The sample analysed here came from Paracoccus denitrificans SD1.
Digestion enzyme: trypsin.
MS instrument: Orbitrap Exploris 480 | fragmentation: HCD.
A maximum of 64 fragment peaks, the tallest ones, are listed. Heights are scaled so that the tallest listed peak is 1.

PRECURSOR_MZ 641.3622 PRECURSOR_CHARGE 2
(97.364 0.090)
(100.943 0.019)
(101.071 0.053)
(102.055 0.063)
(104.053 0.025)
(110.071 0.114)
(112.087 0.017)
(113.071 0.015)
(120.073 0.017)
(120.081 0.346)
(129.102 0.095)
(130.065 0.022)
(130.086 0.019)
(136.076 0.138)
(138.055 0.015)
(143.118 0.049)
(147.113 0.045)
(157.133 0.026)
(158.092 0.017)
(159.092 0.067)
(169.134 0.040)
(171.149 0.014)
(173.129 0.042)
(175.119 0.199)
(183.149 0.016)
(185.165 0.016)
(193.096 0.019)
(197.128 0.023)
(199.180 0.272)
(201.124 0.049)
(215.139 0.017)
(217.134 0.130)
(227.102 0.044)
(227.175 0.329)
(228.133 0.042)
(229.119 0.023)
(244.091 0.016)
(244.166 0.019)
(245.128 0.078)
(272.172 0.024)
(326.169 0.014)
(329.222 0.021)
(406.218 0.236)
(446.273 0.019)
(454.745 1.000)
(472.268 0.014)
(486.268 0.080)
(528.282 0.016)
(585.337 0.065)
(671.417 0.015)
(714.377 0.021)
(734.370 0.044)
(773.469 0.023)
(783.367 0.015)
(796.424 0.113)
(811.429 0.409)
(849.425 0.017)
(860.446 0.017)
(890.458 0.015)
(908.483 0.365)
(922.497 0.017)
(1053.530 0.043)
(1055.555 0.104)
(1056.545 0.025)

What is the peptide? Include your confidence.
1. ILFPPEVPVDR (confident)

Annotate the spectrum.
| m/z | ion |
|---|---|
| 102.055 | imm E |
| 112.087 | imm R-NH3 |
| 120.081 | imm F |
| 158.092 | y1-NH3 |
| 169.134 | int. VP-CO |
| 175.119 | y1 |
| 197.128 | int. VP |
| 199.180 | a2 |
| 201.124 | int. EV-CO |
| 217.134 | int. FP-CO |
| 227.102 | int. PE |
| 227.175 | b2 |
| 229.119 | int. EV |
| 245.128 | int. FP |
| 326.169 | int. PEV |
| 406.218 | y7 2+ |
| 454.745 | y8 2+ |
| 486.268 | y4 |
| 528.282 | y9 2+ |
| 585.337 | y5 |
| 714.377 | y6 |
| 811.429 | y7 |
| 908.483 | y8 |
| 1055.555 | y9 |

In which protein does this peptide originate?
Glycosyl transferase, group 1 (Pden_2773, A1B5R3), residues 228 to 238.